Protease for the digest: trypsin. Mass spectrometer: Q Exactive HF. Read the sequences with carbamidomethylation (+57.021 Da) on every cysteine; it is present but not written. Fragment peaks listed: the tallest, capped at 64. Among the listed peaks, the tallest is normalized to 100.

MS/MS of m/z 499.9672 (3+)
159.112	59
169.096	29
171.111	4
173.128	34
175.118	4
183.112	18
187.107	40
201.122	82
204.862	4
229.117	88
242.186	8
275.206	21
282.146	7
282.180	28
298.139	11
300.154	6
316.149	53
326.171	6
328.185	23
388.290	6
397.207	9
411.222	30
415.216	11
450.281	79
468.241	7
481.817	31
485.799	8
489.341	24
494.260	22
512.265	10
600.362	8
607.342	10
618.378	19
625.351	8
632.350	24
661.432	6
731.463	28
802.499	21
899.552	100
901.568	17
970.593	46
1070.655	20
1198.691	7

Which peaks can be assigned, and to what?
y8 = 899.552 | int. VE = 229.117 | b2 = 201.122 | y8 2+ = 450.281 | int. SV-CO = 159.112 | int. SVE = 316.149 | y9 = 970.593 | int. SV = 187.107 | a2 = 173.128 | b4-H2O = 411.222 | int. AP = 169.096 | y6 = 731.463 | b3-H2O = 282.180 | y4 = 489.341 | int. VEV = 328.185 | y2 = 275.206 | y7 = 802.499 | y5 = 618.378 | b2-H2O = 183.112 | int. SVE-H2O = 298.139 | int. SVEV = 415.216 | int. EVAP = 397.207 | y5-H2O = 600.362 | y9 2+ = 485.799 | int. PALETI = 625.351 | int. IK = 242.186 | y11 = 1198.691 | int. EVA-H2O = 282.146 | y3 = 388.290 | int. EVA = 300.154 | int. VA = 171.111

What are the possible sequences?
ISVEVAPALETIKK - firm, 99%

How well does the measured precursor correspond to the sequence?
Theoretical m/z = 499.9677, thus error = -1.1 ppm.

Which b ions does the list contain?
b2.